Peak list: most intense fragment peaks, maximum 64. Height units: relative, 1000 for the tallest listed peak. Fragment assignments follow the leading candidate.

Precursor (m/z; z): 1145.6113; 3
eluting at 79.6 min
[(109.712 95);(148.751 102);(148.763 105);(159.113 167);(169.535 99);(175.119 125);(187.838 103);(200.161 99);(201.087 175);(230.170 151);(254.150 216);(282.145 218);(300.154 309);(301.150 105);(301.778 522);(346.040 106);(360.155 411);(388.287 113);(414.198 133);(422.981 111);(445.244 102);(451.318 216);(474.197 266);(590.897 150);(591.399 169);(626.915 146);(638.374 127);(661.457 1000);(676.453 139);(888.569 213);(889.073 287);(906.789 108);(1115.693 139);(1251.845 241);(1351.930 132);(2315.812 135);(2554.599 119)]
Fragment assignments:
451.318,y1
661.457,y3
590.897,y5^2
1251.845,y6
888.569,y11^2
201.087,b2
300.154,b3
414.198,b4
282.145,b3-H2O
301.150,internal SVN
360.155,internal PFD
474.197,internal NPFD
591.399,y5^2 isotope
889.073,y11^2 isotope
Putative peptide: [+42.0106]-ASVNPFDLLDDDAEDPSQIVASK[+304.2071]PLK[+304.2071]
Confidence in the match: 0.90
Chemical formula: C140[13C]14H246N32[15N]4O51; Calculated mass: 3433.8114 Da; Precursor mass error: +0.2 ppm; Explained intensity: 54%; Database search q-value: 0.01; Measured neutral mass: 3433.812 Da; Order not fixed by the main ion series: A1-S2, P5-D15, P16-V20, S22-K23, P24-L25

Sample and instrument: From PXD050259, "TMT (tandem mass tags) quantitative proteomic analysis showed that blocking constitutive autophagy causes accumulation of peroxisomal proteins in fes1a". Species sampled: Arabidopsis thaliana. The sample: material: seedlings; medium: MS solid medium. Proteolysis: trypsin. Instrument = Q Exactive HF; fragmentation = HCD.